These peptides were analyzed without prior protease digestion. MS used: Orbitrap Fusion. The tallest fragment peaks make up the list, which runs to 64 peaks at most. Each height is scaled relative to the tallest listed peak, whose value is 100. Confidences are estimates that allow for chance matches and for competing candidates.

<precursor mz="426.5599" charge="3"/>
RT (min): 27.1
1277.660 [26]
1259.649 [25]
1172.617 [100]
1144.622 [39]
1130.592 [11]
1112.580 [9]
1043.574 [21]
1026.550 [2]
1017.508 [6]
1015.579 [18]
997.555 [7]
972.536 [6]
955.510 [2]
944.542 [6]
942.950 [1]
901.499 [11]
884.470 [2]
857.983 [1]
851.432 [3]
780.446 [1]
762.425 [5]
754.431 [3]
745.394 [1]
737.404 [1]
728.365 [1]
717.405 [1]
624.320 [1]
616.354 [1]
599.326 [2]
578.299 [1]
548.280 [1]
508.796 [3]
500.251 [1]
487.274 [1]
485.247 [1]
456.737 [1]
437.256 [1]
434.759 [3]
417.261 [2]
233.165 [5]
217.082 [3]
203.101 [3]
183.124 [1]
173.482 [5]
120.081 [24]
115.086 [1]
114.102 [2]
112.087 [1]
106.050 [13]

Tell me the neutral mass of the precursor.
A neutral mass of 1276.658 Da follows from (m/z − 1.00728) × 3.

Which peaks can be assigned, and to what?
106.050: y1
1017.508: y9
1130.592: y10
417.261: b3
616.354: b5
745.394: b6
901.499: b7
972.536: b8
1043.574: b9
1172.617: b10
217.082: y2-18
500.251: y9-18^2+
1112.580: y10-18
599.326: b5-17
728.365: b6-17
884.470: b7-17
955.510: b8-17
1026.550: b9-17
578.299: b10-17^2+
233.165: a2
717.405: a6
944.542: a8
1015.579: a9
1144.622: a10
1277.660: parent
485.247: int. RAQE
112.087: imm R-17
120.081: imm F

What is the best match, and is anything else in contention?
FLRAQERAAES
Confidence: 0.99

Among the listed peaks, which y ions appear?
y1, y9 and y10.

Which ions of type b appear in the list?
b3, b5, b6, b7, b8, b9 and b10.

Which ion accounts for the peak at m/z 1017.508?
Assignment for m/z 1017.508: y9, i.e. the last 9 residues (RAQERAAES), charge 1+.